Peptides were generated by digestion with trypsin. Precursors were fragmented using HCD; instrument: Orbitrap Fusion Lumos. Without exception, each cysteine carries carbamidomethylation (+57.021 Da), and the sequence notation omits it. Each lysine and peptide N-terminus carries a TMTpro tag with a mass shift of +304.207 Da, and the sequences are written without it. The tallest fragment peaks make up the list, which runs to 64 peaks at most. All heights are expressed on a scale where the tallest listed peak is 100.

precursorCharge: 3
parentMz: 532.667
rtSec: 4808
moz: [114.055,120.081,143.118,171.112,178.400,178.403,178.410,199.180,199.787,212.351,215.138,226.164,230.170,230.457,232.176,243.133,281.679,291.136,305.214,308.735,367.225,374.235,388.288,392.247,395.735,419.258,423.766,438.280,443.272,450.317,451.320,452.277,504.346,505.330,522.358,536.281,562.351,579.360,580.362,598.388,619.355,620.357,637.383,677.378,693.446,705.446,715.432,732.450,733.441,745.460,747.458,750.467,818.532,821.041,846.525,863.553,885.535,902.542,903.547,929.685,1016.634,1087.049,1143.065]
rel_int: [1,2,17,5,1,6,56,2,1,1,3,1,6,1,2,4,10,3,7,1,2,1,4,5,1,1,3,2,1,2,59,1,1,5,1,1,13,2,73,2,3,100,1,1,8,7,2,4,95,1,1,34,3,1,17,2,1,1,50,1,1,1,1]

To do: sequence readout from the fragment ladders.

Precursor m/z = 532.667, charge = 3+, neutral mass = 1594.979 Da.

y series, reading in from the C-terminus, initial value water plus a proton (19.018):
y1 451.320: +432.302 = K(+304.21)
y2 580.362: +129.042 = E
y3 693.446: +113.084 = L/I
y4 750.467: +57.021 = G
y5 863.553: +113.086 = L/I
From: last y ion; to: whole peptide (MH+); difference: 732.43 = a gap that this step does not resolve

b series read N-terminus first; origin at a proton (1.007):
b1 392.247: +391.240 = S with the terminal +304.21
b2 505.330: +113.083 = L/I
b3 620.357: +115.027 = D
b4 733.441: +113.084 = L/I
b5 846.525: +113.084 = L/I
b6 903.547: +57.022 = G
b7 1016.634: +113.087 = L/I
Going from the last b ion to the whole peptide (MH+ minus water): 561.34 = a gap, perhaps E + K(+304.21)

Record: peptide SLDLLGLEK, matched; mass 1594.979 Da, calculated. The masses do not tell L from I, so that choice is not read from the ladders.

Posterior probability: 0.99
Matched peaks: b3 620.357, b4 733.441, y2 580.362, y1 451.320, b6 903.547, y4 750.467, internal-LG-CO 143.118, b5 846.525, y2-H2O 562.351, y2-H2O++ 281.679, y3 693.446, a4 705.446, cleaved tag 305.214, b2 505.330, internal-LG 171.112, b1 392.247, y4-H2O 732.450, internal-LE 243.133, y5-NH3++ 423.766, a5 818.532, internal-LE-CO 215.138, y4-NH3++ 367.225, b4-H2O 715.432, y5 863.553, b6-H2O 885.535, b7 1016.634, y1++ 226.164